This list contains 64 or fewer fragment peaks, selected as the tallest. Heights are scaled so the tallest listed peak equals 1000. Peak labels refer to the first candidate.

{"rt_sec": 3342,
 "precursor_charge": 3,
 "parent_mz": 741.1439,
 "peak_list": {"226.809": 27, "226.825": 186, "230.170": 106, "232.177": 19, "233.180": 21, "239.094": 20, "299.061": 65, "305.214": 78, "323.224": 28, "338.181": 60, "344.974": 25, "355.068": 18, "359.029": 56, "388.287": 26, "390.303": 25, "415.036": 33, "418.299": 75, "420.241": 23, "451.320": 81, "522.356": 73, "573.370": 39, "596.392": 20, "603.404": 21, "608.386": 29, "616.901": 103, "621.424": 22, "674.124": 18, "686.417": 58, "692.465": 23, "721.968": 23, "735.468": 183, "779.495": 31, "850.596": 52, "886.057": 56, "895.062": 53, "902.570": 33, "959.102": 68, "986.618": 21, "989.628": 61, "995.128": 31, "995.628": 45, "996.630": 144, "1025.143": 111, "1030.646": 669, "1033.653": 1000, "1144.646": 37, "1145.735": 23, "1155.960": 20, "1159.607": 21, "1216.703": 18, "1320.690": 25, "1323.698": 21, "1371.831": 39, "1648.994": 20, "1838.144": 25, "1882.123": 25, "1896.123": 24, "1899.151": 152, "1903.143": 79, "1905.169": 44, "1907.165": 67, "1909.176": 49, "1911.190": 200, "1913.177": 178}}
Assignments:
451.32 → y1
522.36 → y2
621.42 → y3
692.47 → y4
779.50 → y5
989.63 → y7
1145.74 → y8
573.37 → y8++
1371.83 → y10
686.42 → y10++
902.57 → y11++
418.30 → b1
850.60 → b2
616.90 → b5++
721.97 → b7++
886.06 → b11++
608.39 → b5-NH3++
390.30 → a1
735.47 → precursor-NH3+++
305.21 → cleaved tag
Peptide: [TMTpro]-IK[TMTpro]PERPLSAVAK[TMTpro] - 99%
Observed mass: 2220.410 Da

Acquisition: The enzyme used for digestion was trypsin. For these measurements the instrument was Orbitrap Fusion Lumos.